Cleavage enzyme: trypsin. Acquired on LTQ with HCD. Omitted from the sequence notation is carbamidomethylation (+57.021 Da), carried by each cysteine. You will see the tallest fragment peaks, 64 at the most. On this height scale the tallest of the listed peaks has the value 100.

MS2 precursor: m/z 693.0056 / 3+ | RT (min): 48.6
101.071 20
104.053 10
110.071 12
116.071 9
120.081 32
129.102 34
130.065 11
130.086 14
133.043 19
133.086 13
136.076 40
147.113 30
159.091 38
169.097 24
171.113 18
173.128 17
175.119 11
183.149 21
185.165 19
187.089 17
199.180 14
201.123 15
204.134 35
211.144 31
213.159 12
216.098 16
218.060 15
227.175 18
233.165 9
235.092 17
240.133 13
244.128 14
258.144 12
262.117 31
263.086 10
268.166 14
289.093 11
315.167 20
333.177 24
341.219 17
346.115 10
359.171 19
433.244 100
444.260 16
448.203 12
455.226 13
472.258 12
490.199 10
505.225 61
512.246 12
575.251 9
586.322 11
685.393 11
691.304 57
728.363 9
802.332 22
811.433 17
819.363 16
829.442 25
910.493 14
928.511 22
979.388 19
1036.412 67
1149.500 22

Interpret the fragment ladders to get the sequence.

Precursor m/z 693.0056, charge 3+, neutral mass 2075.995 Da.

y series, C-terminal residue first, counted from water plus a proton (19.018):
y1 147.113: +128.095 = K
y2 204.134: +57.021 = G
y3 333.177: +129.043 = E
y4 448.203: +115.026 = D
y5 505.225: +57.022 = G
y6 691.304: +186.079 = W
y7 819.363: +128.059 = Q
y8 979.388: +160.025 = C(+57.02)
y9 1036.412: +57.024 = G
y10 1149.500: +113.088 = L/I
Gap from the last y ion to MH+: 927.50 = a gap, not read here

Take a proton (1.007) as the start and read the b series from the N-terminus:
b2 171.113: +170.106 = a gap that may be A + V, or G + L/I (this step gives no order)
b3 258.144: +87.031 = S
b(n) 586.322: +328.178 = a gap, not read here
b(n) 685.393: +99.071 = V
b(n) 829.442: +144.049 = a gap that may be G + S (this step gives no order)
b(n) 928.511: +99.069 = V

The steps fix <170.106>S<328.178>V<144.049>VLGCQWGDEGK, where a mass stands for residues that they leave open. Mass does not tell L from I, so L stands for either.

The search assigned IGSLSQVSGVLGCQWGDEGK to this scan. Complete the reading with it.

170.106: IG, 170.106 by calculation
328.178: LSQ, 328.175 by calculation
144.049: SG, 144.053 by calculation
Peptide mass: 2075.995 Da (calculated).

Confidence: very high, 99%
Matched peaks: {"y1": 147.113, "y2": 204.134, "y3": 333.177, "y4": 448.203, "y5": 505.225, "y6": 691.304, "y7": 819.363, "y8": 979.388, "y8^2+": 490.199, "y9": 1036.412, "y10": 1149.500, "y10^2+": 575.251, "b2": 171.113, "b3": 258.144, "b6": 586.322, "b7": 685.393, "b9": 829.442, "b10": 928.511, "y1-18": 129.102, "y1-17": 130.086, "y3-18": 315.167, "y7-17": 802.332, "b3-18": 240.133, "b9-18": 811.433, "b10-18": 910.493, "internal SL-28": 173.128, "internal VL-28": 185.165, "internal SL": 201.123, "internal VL": 213.159, "internal SQ": 216.098, "internal GC": 218.060, "internal VSG": 244.128, "internal GCQ": 346.115, "immonium Q": 101.071, "immonium C(cam)": 133.043, "immonium W": 159.091}